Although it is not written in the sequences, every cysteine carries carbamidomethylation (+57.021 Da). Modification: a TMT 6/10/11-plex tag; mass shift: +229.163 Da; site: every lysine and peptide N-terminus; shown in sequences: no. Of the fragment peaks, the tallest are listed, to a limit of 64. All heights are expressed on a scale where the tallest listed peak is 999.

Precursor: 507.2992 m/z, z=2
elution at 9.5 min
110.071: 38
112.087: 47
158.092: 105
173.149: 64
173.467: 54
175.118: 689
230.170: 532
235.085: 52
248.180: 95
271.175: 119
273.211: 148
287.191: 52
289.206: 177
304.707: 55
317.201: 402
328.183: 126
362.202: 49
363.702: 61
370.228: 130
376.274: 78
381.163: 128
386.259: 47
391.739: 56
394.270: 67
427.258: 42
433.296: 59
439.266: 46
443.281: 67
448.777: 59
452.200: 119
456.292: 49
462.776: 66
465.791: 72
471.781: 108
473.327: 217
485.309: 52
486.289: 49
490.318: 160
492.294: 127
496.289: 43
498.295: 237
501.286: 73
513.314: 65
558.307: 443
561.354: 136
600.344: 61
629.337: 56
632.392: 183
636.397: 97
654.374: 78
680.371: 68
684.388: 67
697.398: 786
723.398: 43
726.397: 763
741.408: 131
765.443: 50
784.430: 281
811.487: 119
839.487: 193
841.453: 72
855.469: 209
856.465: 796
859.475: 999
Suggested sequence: SPSGPAIR
Chance of being right: 99%
Modified residues: only the fixed ones
Calculated monoisotopic mass: 1012.5868 Da
Bonds covered: 6 of 7
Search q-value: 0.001
Species: Chaetomium thermophilum
Measured neutral mass: 1012.584 Da
Order not shown by the fragments: P5-A6
Explained peaks:
110.071: 38 [n/a]
112.087: 47 [immonium R-NH3]
158.092: 105 [y1-NH3]
173.149: 64 [n/a]
173.467: 54 [n/a]
175.118: 689 [y1]
230.170: 532 [tag ion]
235.085: 52 [n/a]
248.180: 95 [n/a]
271.175: 119 [y2-NH3]
273.211: 148 [n/a]
287.191: 52 [n/a]
289.206: 177 [a1]
304.707: 55 [n/a]
317.201: 402 [b1]
328.183: 126 [n/a]
362.202: 49 [n/a]
363.702: 61 [n/a]
370.228: 130 [n/a]
376.274: 78 [n/a]
381.163: 128 [n/a]
386.259: 47 [a2]
391.739: 56 [n/a]
394.270: 67 [n/a]
427.258: 42 [n/a]
433.296: 59 [n/a]
439.266: 46 [y4-NH3]
443.281: 67 [n/a]
448.777: 59 [n/a]
452.200: 119 [n/a]
456.292: 49 [y4]
462.776: 66 [n/a]
465.791: 72 [n/a]
471.781: 108 [n/a]
473.327: 217 [n/a]
485.309: 52 [n/a]
486.289: 49 [n/a]
490.318: 160 [n/a]
492.294: 127 [n/a]
496.289: 43 [y5-NH3]
498.295: 237 [p-H2O²⁺]
501.286: 73 [b3]
513.314: 65 [y5]
558.307: 443 [b4]
561.354: 136 [n/a]
600.344: 61 [y6]
629.337: 56 [n/a]
632.392: 183 [n/a]
636.397: 97 [n/a]
654.374: 78 [n/a]
680.371: 68 [y7-NH3]
684.388: 67 [n/a]
697.398: 786 [y7]
723.398: 43 [n/a]
726.397: 763 [b6]
741.408: 131 [n/a]
765.443: 50 [n/a]
784.430: 281 [n/a]
811.487: 119 [a7]
839.487: 193 [b7]
841.453: 72 [n/a]
855.469: 209 [n/a]
856.465: 796 [n/a]
859.475: 999 [n/a]

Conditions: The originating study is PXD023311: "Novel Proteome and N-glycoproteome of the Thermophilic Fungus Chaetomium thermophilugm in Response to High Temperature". organism=Thermochaetoides thermophila. Sample details: strain: CGMCC 3.17990; material: mycelium; medium: CCM medium; time: 3 days growth; temperature: 30, 50 and 55 °C mixed in one TMT set; fraction: 12. Cleavage enzyme: trypsin. The spectra come from Q Exactive Plus, and fragmentation was by HCD.